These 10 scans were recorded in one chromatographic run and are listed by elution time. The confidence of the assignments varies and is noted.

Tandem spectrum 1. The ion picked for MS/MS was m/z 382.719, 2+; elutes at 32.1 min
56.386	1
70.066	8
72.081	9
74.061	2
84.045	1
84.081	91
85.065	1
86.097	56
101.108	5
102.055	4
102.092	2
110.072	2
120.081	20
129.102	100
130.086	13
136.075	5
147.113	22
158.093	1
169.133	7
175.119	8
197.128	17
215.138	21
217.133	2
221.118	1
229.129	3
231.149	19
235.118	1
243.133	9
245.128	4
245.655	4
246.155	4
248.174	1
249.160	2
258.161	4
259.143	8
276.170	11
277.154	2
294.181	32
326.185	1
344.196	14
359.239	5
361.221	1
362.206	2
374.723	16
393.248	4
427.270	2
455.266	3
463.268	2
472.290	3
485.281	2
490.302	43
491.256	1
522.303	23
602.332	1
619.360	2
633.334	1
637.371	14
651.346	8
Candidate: none found

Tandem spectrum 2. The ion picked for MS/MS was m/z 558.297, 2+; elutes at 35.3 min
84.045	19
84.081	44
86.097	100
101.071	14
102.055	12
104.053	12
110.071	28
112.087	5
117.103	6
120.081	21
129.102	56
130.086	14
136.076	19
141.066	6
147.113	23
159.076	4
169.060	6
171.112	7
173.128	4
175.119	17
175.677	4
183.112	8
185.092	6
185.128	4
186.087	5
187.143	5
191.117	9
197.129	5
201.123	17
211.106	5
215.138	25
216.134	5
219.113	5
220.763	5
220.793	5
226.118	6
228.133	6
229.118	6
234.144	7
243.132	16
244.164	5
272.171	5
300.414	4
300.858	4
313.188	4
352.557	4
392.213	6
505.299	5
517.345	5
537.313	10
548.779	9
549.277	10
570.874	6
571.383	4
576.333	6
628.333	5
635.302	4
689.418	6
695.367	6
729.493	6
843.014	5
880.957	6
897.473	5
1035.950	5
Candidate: AFTTGTPPAPR [weak]
Ions assigned: 112.087 (Imm-R-NH3) | 120.081 (Imm-F) | 175.119 (y1) | 191.117 (a2) | 219.113 (b2) | 272.171 (y2) | 537.313 (y5) | 897.473 (y9)

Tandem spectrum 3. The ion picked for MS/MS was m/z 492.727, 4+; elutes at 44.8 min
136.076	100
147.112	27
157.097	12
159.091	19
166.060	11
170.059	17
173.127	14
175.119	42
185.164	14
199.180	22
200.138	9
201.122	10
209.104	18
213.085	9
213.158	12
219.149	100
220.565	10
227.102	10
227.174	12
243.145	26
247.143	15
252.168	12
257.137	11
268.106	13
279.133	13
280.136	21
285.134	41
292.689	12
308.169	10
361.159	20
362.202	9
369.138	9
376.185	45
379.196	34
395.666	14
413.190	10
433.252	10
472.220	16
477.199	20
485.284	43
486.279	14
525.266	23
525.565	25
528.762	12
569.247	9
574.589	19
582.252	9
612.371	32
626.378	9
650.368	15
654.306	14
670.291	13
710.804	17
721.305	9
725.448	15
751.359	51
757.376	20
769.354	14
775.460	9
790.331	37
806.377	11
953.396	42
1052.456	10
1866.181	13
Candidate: not identified

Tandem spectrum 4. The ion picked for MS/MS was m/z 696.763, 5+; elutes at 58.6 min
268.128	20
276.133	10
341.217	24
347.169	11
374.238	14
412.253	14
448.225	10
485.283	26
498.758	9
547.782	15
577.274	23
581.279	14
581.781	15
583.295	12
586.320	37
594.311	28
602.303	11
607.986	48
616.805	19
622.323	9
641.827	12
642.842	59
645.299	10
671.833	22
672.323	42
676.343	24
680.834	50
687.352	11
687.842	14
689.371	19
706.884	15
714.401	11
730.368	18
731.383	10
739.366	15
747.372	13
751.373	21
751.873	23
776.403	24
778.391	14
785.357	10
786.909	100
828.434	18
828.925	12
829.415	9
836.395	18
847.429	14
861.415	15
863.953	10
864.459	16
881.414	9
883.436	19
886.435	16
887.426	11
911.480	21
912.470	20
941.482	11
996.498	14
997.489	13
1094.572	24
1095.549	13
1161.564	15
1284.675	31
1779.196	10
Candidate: unassigned

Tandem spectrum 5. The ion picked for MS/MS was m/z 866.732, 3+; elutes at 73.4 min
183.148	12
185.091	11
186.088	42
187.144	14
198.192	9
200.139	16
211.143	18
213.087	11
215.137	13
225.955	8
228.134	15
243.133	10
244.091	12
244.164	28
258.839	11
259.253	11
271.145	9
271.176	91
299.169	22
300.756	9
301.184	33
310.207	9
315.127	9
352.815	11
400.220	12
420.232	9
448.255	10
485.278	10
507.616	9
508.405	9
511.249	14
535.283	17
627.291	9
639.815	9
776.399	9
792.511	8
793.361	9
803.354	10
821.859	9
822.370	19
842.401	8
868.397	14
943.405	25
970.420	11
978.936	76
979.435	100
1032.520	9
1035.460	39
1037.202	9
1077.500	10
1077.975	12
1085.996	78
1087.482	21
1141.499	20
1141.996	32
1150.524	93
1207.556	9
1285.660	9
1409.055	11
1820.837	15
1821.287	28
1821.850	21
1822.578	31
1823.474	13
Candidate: no peptide assigned

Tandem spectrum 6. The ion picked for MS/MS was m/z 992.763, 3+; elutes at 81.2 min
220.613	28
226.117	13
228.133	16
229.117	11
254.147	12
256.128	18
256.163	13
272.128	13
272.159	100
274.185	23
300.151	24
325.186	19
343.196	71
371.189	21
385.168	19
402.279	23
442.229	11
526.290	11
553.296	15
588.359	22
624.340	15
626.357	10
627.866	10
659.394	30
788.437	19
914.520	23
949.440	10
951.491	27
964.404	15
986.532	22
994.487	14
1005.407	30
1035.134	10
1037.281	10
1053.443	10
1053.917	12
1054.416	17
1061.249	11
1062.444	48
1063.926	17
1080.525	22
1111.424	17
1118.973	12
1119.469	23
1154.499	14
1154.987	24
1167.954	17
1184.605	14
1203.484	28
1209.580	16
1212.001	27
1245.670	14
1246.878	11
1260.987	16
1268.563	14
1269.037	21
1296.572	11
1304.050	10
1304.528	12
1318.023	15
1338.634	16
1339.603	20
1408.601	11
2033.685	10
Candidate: not identified

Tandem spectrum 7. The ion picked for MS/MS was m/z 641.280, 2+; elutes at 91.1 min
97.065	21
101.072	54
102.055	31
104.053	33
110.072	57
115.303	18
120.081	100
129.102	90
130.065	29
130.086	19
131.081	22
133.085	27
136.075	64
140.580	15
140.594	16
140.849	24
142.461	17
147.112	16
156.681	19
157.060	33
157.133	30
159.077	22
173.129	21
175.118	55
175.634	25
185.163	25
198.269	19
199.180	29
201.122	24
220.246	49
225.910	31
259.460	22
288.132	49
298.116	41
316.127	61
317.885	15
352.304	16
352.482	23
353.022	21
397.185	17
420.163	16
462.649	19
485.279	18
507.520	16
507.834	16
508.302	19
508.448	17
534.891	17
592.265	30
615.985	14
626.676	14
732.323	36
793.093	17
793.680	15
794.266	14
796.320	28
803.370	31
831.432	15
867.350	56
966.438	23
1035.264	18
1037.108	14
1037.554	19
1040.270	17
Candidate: not identified

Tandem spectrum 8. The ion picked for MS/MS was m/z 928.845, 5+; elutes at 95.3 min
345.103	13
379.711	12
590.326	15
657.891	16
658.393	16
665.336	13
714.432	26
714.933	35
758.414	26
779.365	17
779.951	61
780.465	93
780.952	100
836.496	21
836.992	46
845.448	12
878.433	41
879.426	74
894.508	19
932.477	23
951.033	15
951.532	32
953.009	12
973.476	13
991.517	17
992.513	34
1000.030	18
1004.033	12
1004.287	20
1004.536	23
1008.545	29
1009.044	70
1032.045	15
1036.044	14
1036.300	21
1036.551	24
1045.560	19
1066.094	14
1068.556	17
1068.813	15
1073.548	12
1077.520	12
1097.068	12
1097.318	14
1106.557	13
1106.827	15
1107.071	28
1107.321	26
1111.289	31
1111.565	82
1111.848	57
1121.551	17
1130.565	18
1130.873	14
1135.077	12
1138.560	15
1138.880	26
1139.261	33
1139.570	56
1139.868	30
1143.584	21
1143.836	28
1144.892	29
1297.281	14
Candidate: no peptide assigned

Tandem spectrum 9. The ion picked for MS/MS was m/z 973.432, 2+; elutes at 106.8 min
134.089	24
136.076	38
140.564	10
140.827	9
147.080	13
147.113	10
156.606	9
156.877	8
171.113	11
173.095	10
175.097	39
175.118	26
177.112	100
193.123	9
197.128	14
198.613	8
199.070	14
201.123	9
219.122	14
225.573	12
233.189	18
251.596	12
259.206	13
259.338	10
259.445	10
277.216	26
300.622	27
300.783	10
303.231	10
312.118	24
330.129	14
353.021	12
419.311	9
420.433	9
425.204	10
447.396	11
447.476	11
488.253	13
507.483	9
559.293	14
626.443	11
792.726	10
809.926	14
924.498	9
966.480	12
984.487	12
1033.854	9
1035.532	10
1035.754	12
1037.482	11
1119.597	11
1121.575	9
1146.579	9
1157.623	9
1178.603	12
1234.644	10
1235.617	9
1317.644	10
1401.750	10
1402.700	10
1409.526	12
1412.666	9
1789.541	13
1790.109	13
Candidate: no confident match

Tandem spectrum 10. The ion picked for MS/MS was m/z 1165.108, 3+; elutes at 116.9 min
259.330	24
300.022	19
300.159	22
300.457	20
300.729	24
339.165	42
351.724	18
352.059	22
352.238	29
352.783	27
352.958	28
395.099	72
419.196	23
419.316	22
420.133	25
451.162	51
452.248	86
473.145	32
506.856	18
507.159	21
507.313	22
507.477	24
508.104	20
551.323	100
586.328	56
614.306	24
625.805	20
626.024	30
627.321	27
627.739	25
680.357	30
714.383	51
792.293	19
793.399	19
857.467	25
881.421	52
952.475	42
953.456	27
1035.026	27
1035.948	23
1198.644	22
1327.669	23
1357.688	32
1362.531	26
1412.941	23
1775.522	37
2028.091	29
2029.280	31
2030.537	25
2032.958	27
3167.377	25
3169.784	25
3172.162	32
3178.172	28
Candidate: not identified

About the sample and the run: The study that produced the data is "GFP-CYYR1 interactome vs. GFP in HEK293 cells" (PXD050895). Sample species: Homo sapiens. The sample: strain: HEK293; material: cell lysate; extract: GFP-Trap affinity pull-down. The proteins had been digested by trypsin. Acquired on Q Exactive HF-X with HCD.